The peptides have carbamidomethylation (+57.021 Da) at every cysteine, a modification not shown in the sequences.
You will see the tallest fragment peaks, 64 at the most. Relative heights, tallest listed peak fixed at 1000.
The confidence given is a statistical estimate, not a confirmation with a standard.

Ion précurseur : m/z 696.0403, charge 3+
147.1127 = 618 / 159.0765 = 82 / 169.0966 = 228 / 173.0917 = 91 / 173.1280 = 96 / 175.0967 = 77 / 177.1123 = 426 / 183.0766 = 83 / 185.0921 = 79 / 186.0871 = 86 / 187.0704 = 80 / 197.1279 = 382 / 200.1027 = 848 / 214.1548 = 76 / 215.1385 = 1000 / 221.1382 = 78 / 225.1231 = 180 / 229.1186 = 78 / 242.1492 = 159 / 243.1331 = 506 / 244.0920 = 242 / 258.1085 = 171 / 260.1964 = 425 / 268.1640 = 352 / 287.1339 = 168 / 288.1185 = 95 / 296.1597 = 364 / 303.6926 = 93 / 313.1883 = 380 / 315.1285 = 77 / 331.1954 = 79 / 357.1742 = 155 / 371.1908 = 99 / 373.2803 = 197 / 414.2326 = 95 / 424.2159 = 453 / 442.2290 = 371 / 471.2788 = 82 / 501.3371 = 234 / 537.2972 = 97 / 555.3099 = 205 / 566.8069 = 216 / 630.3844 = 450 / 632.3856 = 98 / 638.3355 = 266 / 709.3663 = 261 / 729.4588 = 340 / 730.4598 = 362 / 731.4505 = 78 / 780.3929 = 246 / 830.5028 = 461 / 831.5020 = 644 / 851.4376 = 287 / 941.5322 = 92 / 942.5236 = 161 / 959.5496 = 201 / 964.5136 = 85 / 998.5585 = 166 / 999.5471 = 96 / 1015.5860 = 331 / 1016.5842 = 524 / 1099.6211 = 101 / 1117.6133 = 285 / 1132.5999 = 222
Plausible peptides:
- ELAQITADQTGQTVEQIIK (near certain)
PTMs: none
Mass error: +1.8 ppm
Explained intensity: 61%
Cleavages seen: 11 of 18
Protein match: ATP-dependent Clp protease proteolytic subunit (clpP, A0A9R0UC01)
Residues: 150-168
Peak identities: y1 147.1127; int(TG) 159.0765; int(TA) 173.0917; int(GQ) 186.0871; int(AD) 187.0704; int(AQ) 200.1027; int(QI-CO) 214.1548; a2 215.1385; b2-H2O 225.1231; int(VE) 229.1186; int(QI) 242.1492; b2 243.1331; int(DQ) 244.0920; int(EQ) 258.1085; y2 260.1964; int(QTG) 287.1339; int(TAD) 288.1185; b3-H2O 296.1597; int(LAQ) 313.1883; int(ADQ) 315.1285; int(VEQ) 357.1742; int(EQI) 371.1908; y3 373.2803; a4 414.2326; b4-H2O 424.2159; b4 442.2290; y4 501.3371; b5-H2O 537.2972; b5 555.3099; y5 630.3844; y6 729.4588; y7 830.5028; y8-NH3 941.5322; y9-NH3 998.5585; y9 1015.5860; y10-NH3 1099.6211

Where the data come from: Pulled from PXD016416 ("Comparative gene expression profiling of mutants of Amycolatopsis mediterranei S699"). In terms of species, the sample is from Amycolatopsis mediterranei S699. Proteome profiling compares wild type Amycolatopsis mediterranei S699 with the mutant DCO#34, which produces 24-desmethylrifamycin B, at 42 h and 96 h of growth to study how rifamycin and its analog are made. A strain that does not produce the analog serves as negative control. Conditions of this sample: material: cells. The proteins had been digested by trypsin. Which instrument? Q Exactive.